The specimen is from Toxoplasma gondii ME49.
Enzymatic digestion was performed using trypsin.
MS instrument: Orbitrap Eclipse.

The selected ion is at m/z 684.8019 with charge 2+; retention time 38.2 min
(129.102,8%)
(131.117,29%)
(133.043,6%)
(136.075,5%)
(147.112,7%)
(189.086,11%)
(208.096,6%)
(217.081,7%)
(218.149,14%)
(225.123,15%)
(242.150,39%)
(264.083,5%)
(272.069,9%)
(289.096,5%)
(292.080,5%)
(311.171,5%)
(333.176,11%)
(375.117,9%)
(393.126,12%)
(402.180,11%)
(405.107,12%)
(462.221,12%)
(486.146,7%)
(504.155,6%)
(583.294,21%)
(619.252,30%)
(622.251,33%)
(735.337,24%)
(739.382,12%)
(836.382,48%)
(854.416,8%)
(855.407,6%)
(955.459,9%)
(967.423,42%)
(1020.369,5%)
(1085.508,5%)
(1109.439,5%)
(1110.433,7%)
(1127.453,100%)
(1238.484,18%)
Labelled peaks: 147.11 = y1 | 218.15 = y2 | 333.18 = y3 | 462.22 = y4 | 622.25 = y5 | 735.34 = y6 | 836.38 = y7 | 967.42 = y8 | 1127.45 = y9 | 242.15 = b2 | 402.18 = b3 | 129.10 = y1-H2O | 1109.44 = y9-H2O | 1110.43 = y9-NH3 | 1238.48 = y10-NH3 | 619.25 = y10-H2O^2 | 225.12 = b2-NH3 | 264.08 = internal C[Carbamidomethyl]M-CO | 289.10 = internal QC[Carbamidomethyl] | 292.08 = internal C[Carbamidomethyl]M | 375.12 = internal C[Carbamidomethyl]MT-H2O | 393.13 = internal C[Carbamidomethyl]MT | 405.11 = internal C[Carbamidomethyl]ED | 133.04 = imm C(cam)
Candidate sequences:
1. IQC[Carbamidomethyl]MTLC[Carbamidomethyl]EDAK | high
Chemical formula: C54H93N15O20S3 | Monoisotopic mass: 1367.5883 Da | Mass error: +0.7 ppm | Cleavages seen: 9 of 10 | From protein: DEAD/DEAH box helicase domain-containing protein (TGME49_309570, A0A125YHN4) | Residues: 656-666 | Taxon: Toxoplasma gondii
Probable second peptide in the scan: SEDGSAGSYLETDGVPSHSR, charge 3, m/z 684.30; its peaks: 217.08 = b2 | 583.29 = y5 | 739.38 = y7 | 854.42 = y8 | 955.46 = y9